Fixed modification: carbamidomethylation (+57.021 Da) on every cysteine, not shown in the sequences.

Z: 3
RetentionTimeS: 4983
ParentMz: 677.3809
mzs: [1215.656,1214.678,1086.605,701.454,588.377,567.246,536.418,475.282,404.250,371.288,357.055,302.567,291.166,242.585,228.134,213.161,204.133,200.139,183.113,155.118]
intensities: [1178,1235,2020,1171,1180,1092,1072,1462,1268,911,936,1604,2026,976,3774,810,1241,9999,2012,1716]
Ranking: {"NIVDFLNKDGNVLLALSGK": "90%"}
Modified residues: none
Molecular formula: C91H152N24O28
Precursor mass error: +0.0 ppm
Observed mass: 2029.121 Da
Order not shown by the fragments: N1-I2, V3-K8, D9-V12, G18-K19
Assignments: a2 (200.14), y2 (204.13), internal-IV (213.16), b2 (228.13), y3 (291.17), y4 (404.25), y5 (475.28), y6 (588.38), y7 (701.45), y11 (1086.61)

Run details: The sample under study is from Aspergillus brasiliensis CBS 101740. Recorded for this sample: strain: CBS 101740; material: conidia; treatment: pulsed light; dose: 1.24 J/cm2. Protease: trypsin. Spectrometer: Q Exactive HF.